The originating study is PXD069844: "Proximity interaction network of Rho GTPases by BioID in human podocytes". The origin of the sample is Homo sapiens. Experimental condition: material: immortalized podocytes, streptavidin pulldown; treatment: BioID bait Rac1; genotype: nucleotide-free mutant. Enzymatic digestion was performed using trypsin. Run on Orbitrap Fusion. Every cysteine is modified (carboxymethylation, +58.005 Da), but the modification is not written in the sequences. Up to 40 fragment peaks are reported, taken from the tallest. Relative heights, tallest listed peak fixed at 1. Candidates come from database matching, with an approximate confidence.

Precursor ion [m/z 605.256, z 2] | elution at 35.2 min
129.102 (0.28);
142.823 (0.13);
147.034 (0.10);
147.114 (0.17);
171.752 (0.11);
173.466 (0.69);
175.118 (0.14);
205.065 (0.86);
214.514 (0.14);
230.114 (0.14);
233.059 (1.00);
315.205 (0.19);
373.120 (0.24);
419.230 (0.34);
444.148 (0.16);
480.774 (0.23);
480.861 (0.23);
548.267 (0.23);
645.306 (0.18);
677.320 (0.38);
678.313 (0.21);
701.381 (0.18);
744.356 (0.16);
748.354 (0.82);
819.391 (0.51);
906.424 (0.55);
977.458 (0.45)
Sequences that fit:
#1 CAASAAEESGAGK	firm, 99%
PTMs: only the fixed ones; Theoretical neutral mass: 1208.4979 Da; Backbone bonds with an ion: 8 of 12; From protein: SH2 domain-containing adapter protein B (SHB, Q15464); Taxon: Homo sapiens; Neutral mass: 1208.497 Da; Order taken from the database: C1-A2, S9-G12
Peak assignments:
| m/z | ion |
|---|---|
| 147.114 | y1 |
| 419.230 | y5 |
| 548.267 | y6 |
| 677.320 | y7 |
| 748.354 | y8 |
| 819.391 | y9 |
| 906.424 | y10 |
| 977.458 | y11 |
| 233.059 | b2 |
| 129.102 | y1-H2O |
| 373.120 | b4-H2O |
| 444.148 | b5-H2O |
| 205.065 | a2 |
| 230.114 | int AAS |